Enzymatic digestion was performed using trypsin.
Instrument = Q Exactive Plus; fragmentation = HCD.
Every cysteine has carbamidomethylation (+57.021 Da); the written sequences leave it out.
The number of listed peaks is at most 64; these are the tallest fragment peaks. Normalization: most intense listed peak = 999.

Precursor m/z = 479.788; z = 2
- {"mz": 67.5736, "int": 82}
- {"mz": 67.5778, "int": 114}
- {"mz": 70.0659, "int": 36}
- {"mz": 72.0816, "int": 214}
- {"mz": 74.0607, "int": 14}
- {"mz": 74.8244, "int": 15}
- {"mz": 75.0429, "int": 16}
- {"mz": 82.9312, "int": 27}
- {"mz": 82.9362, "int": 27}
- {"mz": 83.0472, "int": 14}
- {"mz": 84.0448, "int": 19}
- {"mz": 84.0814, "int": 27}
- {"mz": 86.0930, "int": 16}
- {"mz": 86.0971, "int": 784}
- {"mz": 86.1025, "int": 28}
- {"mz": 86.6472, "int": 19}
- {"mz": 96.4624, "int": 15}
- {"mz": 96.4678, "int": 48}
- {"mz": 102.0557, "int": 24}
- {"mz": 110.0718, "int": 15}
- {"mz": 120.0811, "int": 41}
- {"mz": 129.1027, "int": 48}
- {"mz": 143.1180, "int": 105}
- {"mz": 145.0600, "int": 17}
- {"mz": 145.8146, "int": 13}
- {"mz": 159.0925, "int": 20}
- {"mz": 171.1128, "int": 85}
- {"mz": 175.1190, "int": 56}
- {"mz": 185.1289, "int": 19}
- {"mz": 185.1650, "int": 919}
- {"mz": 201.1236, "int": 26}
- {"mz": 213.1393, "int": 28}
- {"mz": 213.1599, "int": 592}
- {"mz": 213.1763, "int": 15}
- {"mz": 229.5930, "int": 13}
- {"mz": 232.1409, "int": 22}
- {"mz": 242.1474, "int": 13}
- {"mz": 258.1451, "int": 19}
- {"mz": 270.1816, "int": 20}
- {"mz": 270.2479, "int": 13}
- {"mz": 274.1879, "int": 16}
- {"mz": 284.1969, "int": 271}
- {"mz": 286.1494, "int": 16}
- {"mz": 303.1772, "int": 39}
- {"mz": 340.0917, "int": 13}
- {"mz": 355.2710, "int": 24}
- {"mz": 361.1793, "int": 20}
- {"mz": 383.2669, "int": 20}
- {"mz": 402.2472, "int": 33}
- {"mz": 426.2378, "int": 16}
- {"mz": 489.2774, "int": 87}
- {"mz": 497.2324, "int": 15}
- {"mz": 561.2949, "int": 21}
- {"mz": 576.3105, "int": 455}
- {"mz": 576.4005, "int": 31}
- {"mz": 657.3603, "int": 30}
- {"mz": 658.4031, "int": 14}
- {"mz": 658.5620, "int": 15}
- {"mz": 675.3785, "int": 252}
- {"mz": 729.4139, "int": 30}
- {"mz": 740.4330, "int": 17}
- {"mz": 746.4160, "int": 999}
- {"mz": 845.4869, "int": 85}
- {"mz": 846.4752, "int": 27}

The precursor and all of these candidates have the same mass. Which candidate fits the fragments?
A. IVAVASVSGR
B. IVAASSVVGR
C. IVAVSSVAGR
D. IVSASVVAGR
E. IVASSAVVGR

Answer: C

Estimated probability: 0.99
Fragment matches: 72.0816 imm V, 86.0971 imm L/I, 143.1180 internal VA-CO, 171.1128 internal VA, 175.1190 y_1+, 185.1650 a_2+, 213.1599 b_2+, 232.1409 y_2+, 258.1451 internal AVS, 270.1816 internal VAV, 284.1969 b_3+, 286.1494 y_3-NH3+, 303.1772 y_3+, 355.2710 a_4+, 383.2669 b_4+, 402.2472 y_4+, 489.2774 y_5+, 576.3105 y_6+, 675.3785 y_7+, 746.4160 y_8+, 845.4869 y_9+